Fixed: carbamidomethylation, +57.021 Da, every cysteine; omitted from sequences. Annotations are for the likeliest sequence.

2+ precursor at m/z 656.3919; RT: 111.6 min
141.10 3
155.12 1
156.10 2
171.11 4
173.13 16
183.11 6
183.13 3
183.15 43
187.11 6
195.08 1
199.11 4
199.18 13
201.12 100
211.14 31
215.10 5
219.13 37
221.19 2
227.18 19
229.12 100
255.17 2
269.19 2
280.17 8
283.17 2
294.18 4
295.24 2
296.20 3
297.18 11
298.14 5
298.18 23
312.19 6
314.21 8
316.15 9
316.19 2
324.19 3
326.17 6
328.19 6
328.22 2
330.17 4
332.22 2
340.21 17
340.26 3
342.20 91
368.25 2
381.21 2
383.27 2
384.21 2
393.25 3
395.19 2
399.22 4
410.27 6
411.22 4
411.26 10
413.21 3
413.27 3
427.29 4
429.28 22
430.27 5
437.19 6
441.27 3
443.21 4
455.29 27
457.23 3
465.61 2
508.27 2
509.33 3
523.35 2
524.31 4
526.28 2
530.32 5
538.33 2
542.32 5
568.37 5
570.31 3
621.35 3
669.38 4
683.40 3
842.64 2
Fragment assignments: 219.13: y2, 332.22: y3, 530.32: y5, 229.12: b2, 342.20: b3, 455.29: b4, 568.37: b5, 683.40: b6, 411.26: y4-H2O, 324.19: b3-H2O, 201.12: a2, 314.21: a3, 427.29: a4, 171.11: internal TP-CO, 183.15: internal PL-CO, 187.11: internal DV-CO, 199.11: internal TP, 199.18: internal LL-CO, 211.14: internal PL, 215.10: internal DV, 227.18: internal LL, 280.17: internal VTP-H2O, 294.18: internal TPL-H2O, 298.14: internal DVT-H2O, 298.18: internal VTP, 312.19: internal TPL, 316.15: internal DVT, 328.19: internal LDV, 399.22: internal TPLS, 413.21: internal DVTP, 441.27: internal LLDV
Matches: {"DLLLLDVTPLSL": "high"}
Mods: none
Elemental formula: C61H106N12O19
Bonds covered: 8 of 11
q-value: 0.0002
Source protein: Iron-sulfur cluster biogenesis chaperone, mitochondrial (MMYC01_204400, A0A175WA11)
Residues: 425-436
Measured neutral mass: 1310.769 Da

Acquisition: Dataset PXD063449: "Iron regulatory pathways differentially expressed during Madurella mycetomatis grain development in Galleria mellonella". Organism(s): Madurella mycetomatis. The digest was prepared with trypsin. Fragment spectra were generated by HCD and measured on Q Exactive.